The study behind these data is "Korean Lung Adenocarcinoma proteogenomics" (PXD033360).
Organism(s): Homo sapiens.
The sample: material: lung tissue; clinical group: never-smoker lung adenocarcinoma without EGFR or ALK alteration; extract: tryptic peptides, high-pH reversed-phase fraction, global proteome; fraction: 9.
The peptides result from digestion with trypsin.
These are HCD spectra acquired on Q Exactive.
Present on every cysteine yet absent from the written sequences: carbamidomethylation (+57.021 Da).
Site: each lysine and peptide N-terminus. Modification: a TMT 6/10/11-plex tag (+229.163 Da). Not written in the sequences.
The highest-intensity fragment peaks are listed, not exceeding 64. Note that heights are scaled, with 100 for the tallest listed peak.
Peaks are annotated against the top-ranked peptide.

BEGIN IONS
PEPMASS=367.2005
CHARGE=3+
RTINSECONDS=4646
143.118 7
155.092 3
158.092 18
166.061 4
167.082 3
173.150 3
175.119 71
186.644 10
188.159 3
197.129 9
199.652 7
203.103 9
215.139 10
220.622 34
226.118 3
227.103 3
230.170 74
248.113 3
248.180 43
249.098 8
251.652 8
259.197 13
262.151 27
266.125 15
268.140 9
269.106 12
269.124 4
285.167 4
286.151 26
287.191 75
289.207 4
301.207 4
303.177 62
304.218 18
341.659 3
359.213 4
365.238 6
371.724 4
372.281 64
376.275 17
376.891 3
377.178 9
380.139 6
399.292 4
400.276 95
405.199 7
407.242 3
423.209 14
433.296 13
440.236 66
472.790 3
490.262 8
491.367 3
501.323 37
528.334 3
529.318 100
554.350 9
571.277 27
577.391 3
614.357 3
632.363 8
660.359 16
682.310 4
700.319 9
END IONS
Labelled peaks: 175.119 y1 +R, 303.177 y2 +Q, 440.236 y3 +H, 220.622 y3²⁺, 571.277 y4 +M, 700.319 y5 +E, 287.191 b1 +G, 400.276 b2 +I, 529.318 b3 +E, 660.359 b4 +M, 158.092 y1-NH3, 285.167 y2-H2O, 286.151 y2-NH3, 423.209 y3-NH3, 682.310 y5-H2O, 341.659 y5-H2O²⁺, 259.197 a1, 372.281 a2, 501.323 a3, 632.363 a4, 266.125 int(HQ), 269.106 int(MH), 230.170 cleaved tag
Likeliest peptide: GIEMHQR 99%
Elemental formula: C43[13C]4H79N14[15N]O13S
Calculated mass: 1098.5807 Da
Backbone bonds with an ion: 6 of 6
Taxon: Homo sapiens
Precursor neutral mass: 1098.580 Da
Order taken from the database: none